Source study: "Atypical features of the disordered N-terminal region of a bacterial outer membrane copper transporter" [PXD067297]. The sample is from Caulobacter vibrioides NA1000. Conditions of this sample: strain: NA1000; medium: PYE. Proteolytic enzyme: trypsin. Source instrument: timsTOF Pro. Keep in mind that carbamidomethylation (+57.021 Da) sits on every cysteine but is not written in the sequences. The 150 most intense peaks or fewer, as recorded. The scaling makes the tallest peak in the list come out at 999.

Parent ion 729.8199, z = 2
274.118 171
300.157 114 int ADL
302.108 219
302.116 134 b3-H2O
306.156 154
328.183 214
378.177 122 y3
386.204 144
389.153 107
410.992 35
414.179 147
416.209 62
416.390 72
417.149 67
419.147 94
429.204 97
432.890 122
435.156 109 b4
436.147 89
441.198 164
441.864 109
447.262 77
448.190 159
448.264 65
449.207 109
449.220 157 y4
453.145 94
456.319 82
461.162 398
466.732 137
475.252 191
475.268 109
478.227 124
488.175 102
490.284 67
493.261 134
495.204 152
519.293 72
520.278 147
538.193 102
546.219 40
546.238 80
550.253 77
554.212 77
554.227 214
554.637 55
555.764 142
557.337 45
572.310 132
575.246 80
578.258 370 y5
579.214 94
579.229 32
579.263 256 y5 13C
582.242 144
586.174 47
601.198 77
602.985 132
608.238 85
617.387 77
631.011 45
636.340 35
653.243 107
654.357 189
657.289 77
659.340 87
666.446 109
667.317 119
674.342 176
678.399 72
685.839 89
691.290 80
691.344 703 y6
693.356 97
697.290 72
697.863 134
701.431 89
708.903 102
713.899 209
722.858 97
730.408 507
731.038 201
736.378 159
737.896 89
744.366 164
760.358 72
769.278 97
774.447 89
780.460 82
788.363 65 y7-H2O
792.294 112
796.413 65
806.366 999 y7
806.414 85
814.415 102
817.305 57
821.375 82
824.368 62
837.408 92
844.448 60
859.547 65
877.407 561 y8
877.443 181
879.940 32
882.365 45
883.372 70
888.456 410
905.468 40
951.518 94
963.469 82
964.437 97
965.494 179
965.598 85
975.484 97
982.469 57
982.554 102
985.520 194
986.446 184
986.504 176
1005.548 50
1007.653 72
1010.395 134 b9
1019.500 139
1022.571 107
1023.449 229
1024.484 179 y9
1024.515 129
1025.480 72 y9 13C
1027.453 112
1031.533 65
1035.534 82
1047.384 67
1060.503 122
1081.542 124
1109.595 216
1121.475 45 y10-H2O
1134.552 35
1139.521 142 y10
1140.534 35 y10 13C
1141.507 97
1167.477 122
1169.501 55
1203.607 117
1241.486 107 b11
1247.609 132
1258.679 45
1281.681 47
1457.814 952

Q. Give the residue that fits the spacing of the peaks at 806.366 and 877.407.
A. The gap comes to 71.041. The residue that fits is alanine (A), residue mass 71.037.

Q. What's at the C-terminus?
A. Lysine, i.e. K.

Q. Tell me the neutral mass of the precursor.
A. 1457.625 Da. Working: subtract the proton mass 1.00728 from the m/z, then multiply by 2.

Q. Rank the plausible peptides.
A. DGFDFADLEACAK [highly likely]

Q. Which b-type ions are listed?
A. b4, b9 and b11.

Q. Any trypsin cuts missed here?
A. No.

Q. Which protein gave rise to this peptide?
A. HipA-family phosphatidylinositol 3/4-kinase (CCNA_02858, A0A0H3CA56), residues 373 to 385.